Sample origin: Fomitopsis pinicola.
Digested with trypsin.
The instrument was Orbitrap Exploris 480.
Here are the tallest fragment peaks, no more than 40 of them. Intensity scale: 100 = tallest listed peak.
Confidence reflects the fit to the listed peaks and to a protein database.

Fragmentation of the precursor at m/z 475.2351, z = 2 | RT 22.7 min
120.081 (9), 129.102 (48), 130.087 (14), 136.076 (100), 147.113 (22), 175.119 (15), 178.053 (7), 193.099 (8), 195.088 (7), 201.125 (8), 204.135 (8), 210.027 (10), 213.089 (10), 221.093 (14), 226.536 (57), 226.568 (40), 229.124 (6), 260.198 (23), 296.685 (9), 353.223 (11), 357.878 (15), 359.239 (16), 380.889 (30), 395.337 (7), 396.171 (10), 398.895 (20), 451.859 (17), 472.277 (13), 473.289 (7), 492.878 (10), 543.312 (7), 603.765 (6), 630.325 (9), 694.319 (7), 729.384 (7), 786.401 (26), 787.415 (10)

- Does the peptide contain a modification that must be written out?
  No, none.

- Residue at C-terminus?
  That is lysine (K).

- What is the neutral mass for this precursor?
  Result 948.456 Da; calc: (m/z − 1.00728) × 2.

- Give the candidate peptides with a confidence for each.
  YGGEAPDLK
Probability: 99%

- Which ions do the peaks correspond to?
  129.10 [y1-H2O] | 130.09 [y1-NH3] | 136.08 [immonium Y] | 147.11 [y1] | 193.10 [a2] | 221.09 [b2] | 260.20 [y2] | 472.28 [y4] | 543.31 [y5] | 729.38 [y7] | 786.40 [y8]

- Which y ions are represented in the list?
  y1, y2, y4, y5, y7 and y8.

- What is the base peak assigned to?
  Peak at m/z 136.076, assigned immonium Y: the immonium ion of tyrosine.

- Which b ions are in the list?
  b2.